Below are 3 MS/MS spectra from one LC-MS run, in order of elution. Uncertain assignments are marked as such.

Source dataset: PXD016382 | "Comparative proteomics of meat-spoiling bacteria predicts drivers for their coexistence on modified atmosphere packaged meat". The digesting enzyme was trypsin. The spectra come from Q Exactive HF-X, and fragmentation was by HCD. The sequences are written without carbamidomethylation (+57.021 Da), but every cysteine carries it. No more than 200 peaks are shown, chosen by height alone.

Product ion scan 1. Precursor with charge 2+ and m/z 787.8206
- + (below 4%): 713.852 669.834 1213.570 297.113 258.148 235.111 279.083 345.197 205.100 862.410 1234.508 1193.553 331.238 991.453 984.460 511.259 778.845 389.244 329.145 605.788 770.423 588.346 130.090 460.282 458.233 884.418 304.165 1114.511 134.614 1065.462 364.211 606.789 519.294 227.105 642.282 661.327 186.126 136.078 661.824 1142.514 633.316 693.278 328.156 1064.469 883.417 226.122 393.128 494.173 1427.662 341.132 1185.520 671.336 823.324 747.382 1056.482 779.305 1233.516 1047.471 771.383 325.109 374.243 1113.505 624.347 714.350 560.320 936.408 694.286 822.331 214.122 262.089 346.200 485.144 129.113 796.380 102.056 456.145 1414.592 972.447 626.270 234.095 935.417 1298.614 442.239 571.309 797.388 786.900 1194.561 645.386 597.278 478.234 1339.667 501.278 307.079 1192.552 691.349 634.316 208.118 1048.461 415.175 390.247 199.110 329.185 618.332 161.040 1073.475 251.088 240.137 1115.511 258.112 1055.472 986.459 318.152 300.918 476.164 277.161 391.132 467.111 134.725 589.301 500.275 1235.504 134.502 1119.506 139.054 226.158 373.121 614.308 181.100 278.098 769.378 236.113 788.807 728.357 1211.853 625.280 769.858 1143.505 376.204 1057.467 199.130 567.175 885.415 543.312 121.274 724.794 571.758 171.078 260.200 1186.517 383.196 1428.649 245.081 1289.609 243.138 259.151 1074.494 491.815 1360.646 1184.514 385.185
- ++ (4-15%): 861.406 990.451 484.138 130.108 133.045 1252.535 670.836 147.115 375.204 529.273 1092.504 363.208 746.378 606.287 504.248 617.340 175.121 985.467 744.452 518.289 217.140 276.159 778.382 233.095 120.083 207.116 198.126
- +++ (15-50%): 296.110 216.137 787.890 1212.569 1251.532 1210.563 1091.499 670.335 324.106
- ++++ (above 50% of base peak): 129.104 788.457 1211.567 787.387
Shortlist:
1. CYCTEDELEAER (prob. 99%)
Share of listed intensity explained: 23%
Protein's organism: Carnobacterium divergens
Observed mass: 1573.627 Da
Fragment matches: 102.056 is immonium E; 133.045 is a1; 136.078 is immonium Y; 175.121 is y1; 296.110 is a2; 297.113 is a2 13C; 304.165 is y2; 324.106 is b2; 325.109 is b2 13C; 373.121 is int. CTE-H2O; 375.204 is y3; 376.204 is y3 13C; 391.132 is int. CTE; 456.145 is a3; 484.138 is b3; 485.144 is b3 13C; 504.248 is y4; 567.175 is b4-H2O; 626.270 is y10++; 746.378 is y6; 747.382 is y6 13C; 779.305 is prec-NH3++; 861.406 is y7; 862.410 is y7 13C; 972.447 is y8-H2O; 990.451 is y8; 991.453 is y8 13C; 1091.499 is y9; 1092.504 is y9 13C; 1233.516 is y10-H2O; 1234.508 is y10-NH3; 1235.504 is y10-NH3 13C; 1251.532 is y10; 1252.535 is y10 13C; 1414.592 is y11

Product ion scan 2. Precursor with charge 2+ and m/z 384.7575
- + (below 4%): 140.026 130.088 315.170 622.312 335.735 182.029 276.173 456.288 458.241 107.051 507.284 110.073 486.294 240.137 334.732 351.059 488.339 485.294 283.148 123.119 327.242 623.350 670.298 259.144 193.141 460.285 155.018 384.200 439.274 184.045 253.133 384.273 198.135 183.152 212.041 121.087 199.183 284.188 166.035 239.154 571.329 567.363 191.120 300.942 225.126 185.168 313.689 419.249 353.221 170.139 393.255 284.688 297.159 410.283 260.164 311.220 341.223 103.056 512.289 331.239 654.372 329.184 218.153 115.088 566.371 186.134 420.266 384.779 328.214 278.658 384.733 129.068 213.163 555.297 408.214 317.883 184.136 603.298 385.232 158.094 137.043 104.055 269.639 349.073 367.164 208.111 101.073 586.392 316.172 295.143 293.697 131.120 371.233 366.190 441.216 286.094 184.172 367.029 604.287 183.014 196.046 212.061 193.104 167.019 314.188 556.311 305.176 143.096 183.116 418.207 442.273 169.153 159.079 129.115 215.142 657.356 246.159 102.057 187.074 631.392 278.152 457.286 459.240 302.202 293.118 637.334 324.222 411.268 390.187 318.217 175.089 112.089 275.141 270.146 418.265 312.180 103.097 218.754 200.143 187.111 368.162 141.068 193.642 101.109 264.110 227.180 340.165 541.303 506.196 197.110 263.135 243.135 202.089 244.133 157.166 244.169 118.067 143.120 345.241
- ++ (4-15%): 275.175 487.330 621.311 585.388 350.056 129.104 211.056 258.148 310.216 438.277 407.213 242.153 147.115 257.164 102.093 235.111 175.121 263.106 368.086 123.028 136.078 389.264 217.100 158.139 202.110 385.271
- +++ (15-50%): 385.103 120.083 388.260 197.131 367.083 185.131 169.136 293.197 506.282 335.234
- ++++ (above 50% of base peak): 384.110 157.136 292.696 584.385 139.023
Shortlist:
1. ALPVIQK (prob. 85%)
Share of listed intensity explained: 45%
Observed mass: 767.500 Da
Fragment matches: 101.073 is immonium Q; 101.109 is immonium K; 129.104 is y1-H2O; 130.088 is y1-NH3; 147.115 is y1; 157.136 is a2; 158.139 is a2 13C; 169.136 is int. PV-CO; 170.139 is int. PV-CO 13C; 185.131 is b2; 185.168 is int. VI-CO; 186.134 is b2 13C; 197.131 is int. PV; 198.135 is int. PV 13C; 213.163 is int. VI; 242.153 is int. IQ; 244.169 is y4++; 257.164 is y2-H2O; 258.148 is y2-NH3; 275.175 is y2; 292.696 is y5++; 293.197 is y5++ 13C; 293.697 is y5++ 13C2; 310.216 is int. LPV; 311.220 is int. LPV 13C; 341.223 is int. VIQ; 371.233 is y3-NH3; 388.260 is y3; 389.264 is y3 13C; 438.277 is int. PVIQ; 487.330 is y4; 567.363 is y5-NH3; 584.385 is y5; 585.388 is y5 13C; 586.392 is y5 13C2

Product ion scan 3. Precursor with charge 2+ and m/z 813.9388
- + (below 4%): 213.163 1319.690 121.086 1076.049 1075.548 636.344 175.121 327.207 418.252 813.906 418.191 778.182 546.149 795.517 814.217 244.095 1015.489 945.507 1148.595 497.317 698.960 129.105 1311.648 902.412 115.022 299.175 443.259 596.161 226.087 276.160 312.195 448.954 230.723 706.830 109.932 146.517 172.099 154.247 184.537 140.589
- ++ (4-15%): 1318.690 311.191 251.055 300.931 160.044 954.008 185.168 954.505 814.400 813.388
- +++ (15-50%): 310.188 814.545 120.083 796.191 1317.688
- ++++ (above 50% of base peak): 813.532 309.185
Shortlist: unassigned
Observed mass: 1625.863 Da